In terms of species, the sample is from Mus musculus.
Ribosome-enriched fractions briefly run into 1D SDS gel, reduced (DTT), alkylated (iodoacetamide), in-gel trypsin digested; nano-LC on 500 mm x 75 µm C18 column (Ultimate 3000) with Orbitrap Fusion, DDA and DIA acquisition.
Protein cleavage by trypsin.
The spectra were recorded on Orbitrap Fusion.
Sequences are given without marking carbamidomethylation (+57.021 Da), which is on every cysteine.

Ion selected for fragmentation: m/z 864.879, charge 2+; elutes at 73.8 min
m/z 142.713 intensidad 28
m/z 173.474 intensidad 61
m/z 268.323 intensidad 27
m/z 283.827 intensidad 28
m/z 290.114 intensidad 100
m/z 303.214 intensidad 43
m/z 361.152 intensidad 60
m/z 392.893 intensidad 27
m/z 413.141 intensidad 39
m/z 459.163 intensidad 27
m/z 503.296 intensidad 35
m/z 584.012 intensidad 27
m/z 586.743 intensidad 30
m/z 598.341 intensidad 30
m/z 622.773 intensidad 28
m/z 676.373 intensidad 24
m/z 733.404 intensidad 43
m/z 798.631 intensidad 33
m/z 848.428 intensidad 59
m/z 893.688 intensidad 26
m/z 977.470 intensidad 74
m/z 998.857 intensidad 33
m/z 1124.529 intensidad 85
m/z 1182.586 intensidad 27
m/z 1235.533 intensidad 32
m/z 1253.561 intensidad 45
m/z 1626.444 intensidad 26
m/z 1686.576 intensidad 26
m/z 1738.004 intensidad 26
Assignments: 303.214 y2+ +KR; 1124.529 y8+; 1253.561 y9+ +E; 361.152 b3+ +NVM(ox); 459.163 b4-NH3+
Proposed peptide: NVM(ox)DEMNHFYEKR
Est. probability: 90%
Mods: oxidation on M3 | Cleavages seen: 4 of 12 | From protein: 2-5A-dependent ribonuclease (Rnasel, Q05921) | Position in protein: 637-649 | Taxon: Mus musculus | Measured neutral mass: 1727.743 Da | Order taken from the database: N1-M3, M6-E11, K12-R13